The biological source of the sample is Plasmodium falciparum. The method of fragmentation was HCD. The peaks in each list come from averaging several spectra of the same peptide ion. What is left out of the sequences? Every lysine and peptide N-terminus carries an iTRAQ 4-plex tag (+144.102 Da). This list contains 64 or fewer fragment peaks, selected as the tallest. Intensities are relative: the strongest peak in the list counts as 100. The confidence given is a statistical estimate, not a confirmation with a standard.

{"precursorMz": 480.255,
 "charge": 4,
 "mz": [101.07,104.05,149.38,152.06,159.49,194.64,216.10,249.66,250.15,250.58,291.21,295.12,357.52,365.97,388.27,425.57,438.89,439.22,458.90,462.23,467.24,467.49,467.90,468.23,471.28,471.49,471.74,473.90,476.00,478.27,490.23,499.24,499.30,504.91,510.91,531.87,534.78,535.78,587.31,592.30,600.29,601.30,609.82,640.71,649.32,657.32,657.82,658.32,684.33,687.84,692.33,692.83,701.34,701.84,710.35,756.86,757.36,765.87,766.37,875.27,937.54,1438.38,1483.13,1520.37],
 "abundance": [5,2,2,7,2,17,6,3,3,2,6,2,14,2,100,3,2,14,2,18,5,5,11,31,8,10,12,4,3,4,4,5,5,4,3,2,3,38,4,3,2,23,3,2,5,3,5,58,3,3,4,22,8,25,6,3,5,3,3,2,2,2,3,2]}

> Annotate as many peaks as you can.
* 291.21 = y1
* 388.27 = y2
* 194.64 = y2 2+
* 478.27 = b5 2+
* 535.78 = b6 2+
* 357.52 = b6 3+
* 601.30 = b7 2+
* 658.32 = b8 2+
* 439.22 = b8 3+
* 701.84 = b9 2+
* 468.23 = b9 3+
* 765.87 = b10 2+
* 510.91 = b10 3+
* 499.30 = y3-NH3
* 250.15 = y3-NH3 2+
* 592.30 = b7-H2O 2+
* 649.32 = b8-H2O 2+
* 692.83 = b9-H2O 2+
* 757.36 = b10-NH3 2+
* 216.10 = TN internal
* 101.07 = Imm-Q
* 104.05 = Imm-M
* 766.37 = b10 2+ iso1

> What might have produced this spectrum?
KWHTNDMNSQPK, firm, 98%

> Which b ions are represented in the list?
b5, b6, b7, b8, b9 and b10.

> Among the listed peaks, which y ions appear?
y1 and y2.